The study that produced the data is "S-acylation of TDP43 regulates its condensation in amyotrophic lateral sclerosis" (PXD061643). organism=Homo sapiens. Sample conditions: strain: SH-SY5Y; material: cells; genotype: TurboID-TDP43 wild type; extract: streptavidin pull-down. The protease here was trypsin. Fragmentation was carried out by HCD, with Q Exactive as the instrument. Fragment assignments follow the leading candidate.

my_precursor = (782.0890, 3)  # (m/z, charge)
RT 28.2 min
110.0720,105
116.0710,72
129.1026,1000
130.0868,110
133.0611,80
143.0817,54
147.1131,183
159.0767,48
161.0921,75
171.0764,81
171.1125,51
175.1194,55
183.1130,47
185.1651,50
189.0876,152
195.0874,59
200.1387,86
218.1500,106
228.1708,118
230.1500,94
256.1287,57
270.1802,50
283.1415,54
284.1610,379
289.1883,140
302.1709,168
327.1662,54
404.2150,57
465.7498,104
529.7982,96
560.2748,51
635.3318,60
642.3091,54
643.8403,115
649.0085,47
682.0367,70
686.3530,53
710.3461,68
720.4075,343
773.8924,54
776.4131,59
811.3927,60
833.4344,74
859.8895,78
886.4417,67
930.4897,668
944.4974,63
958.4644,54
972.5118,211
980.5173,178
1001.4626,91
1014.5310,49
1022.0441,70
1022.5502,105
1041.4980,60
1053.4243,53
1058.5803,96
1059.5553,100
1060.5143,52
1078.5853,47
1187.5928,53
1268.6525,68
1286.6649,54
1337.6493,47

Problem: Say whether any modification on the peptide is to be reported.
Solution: The answer is no.

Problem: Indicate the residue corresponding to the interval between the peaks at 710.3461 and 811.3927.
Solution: The gap is 101.0466, which matches threonine (T), residue mass 101.0477.

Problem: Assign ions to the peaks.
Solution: 129.1026 -> y(1)-H2O; 930.4897 -> y(10); 284.1610 -> b(3)-H2O; 972.5118 -> y(19) 2+; 147.1131 -> y(1); 302.1709 -> b(3); 189.0876 -> b(2); 289.1883 -> y(3); 228.1708 -> int KV; 643.8403 -> b(12) 2+; 130.0868 -> y(1)-NH3; 218.1500 -> y(2); 110.0720 -> immonium H; 1022.5502 -> y(20) 2+ isotope; 465.7498 -> y(10) 2+; 1058.5803 -> y(11); 529.7982 -> y(11) 2+; 230.1500 -> int TK; 200.1387 -> y(2)-H2O; 171.0764 -> b(2)-H2O; 161.0921 -> a(2); 833.4344 -> y(9); 1022.0441 -> y(20) 2+; 710.3461 -> b(7); 1268.6525 -> b(12)-H2O; 635.3318 -> b(12)-NH3 2+; 811.3927 -> b(8); 1041.4980 -> b(10)-H2O; 195.0874 -> int GH; 776.4131 -> prec-NH3 3+; 404.2150 -> y(4); 256.1287 -> int PSA; 958.4644 -> b(9); 327.1662 -> int PSAA; 143.0817 -> int AA; 1286.6649 -> b(12); 1187.5928 -> b(11); 270.1802 -> int LVG; 159.0767 -> int SA; 1078.5853 -> y(21) 2+

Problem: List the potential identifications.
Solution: STLVGHDTFTKVKPSAASIDAAK (prob. 99%)